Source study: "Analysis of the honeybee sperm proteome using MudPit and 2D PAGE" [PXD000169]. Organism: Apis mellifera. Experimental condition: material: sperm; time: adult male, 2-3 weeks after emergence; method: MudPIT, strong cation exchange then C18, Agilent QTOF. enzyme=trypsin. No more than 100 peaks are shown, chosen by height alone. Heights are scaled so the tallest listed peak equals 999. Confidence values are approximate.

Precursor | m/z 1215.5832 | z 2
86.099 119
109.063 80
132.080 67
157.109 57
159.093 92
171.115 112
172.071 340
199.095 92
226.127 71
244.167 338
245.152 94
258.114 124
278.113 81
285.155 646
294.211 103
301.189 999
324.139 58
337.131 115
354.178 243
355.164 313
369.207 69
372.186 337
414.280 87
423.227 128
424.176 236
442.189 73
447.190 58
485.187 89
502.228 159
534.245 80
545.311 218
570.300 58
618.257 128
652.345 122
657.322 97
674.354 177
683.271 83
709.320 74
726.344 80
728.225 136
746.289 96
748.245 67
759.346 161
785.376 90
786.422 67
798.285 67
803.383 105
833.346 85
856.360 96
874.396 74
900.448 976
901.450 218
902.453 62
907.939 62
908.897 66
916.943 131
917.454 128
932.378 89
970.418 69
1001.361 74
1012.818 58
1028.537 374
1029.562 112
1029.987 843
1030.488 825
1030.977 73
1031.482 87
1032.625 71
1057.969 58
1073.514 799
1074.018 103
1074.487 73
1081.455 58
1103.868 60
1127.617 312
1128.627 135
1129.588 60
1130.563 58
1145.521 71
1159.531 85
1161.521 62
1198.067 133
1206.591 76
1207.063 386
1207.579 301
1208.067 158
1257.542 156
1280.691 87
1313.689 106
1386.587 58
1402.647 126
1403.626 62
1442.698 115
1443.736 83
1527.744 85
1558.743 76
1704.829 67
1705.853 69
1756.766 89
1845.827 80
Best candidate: NGISPEQFDEWVKPEEMIGPK (99%)
Formula: C109H164N26O35S; Calculated monoisotopic mass: 2429.1573 Da; Cleavages seen: 16 of 20; Protein match: fumarate hydratase (LOC724321, A0A7M7MPS0); Position in protein: 489-509; Neutral mass: 2429.152 Da; Order not fixed by the main ion series: N1-G2, P5-E6, F8-D9, P20-K21
Fragment assignments:
301.189 y3
900.448 y8
1029.987 y17²⁺
1030.488 y17²⁺ 13C
1073.514 y18²⁺
285.155 b3
1207.063 p-NH3²⁺
1028.537 y9
172.071 b2
244.167 y2
372.186 b4
355.164 b4-NH3
1127.617 y10
1207.579 p-NH3²⁺ 13C
354.178 b4-H2O
545.311 y5
901.450 y8 13C
674.354 y6
502.228 int PEQF
1208.067 p-NH3²⁺ 13C2
1128.627 y10 13C
916.943 y15²⁺
917.454 y15²⁺ 13C
1402.647 b12
86.099 Imm-L/I
1442.698 y12
171.115 int GI
1313.689 y11
803.383 y7
1074.018 y18²⁺ 13C
657.322 y6-NH3
746.289 int PEQFDE
856.360 b8-NH3
159.093 Imm-W
785.376 y7-H2O
414.280 y4
1031.482 y17²⁺ 13C3
726.344 b7
1206.591 p-H2O²⁺
709.320 b7-NH3
442.189 int SPEQ
1030.977 y17²⁺ 13C2
970.418 b9-H2O
1705.853 y14 13C
1704.829 y14
902.453 y8 13C2
907.939 y15-H2O²⁺